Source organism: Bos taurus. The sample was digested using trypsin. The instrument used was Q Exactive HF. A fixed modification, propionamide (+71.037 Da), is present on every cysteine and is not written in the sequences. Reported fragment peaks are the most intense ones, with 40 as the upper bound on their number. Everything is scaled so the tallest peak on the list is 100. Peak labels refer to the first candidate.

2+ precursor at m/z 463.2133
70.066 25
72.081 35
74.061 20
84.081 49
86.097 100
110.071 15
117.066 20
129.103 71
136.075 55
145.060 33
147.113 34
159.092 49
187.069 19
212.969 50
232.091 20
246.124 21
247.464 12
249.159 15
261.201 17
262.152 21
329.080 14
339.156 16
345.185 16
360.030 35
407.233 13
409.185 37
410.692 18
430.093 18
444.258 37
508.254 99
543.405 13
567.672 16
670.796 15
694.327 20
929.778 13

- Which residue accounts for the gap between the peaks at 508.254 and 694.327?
  The gap comes to 186.073. The residue that fits is tryptophan (W), residue mass 186.079.

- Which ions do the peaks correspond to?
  {"y2": 262.152, "y3": 409.185, "y4": 508.254, "y5": 694.327, "b2": 145.060, "b3": 232.091, "y3-64": 345.185, "y4-64": 444.258, "y5-17^2+": 339.156, "y7-18^2+": 410.692, "a2": 117.066, "V immonium": 72.081, "W immonium": 159.092}

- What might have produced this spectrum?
  SGSWVM[+15.9949]SR, 99%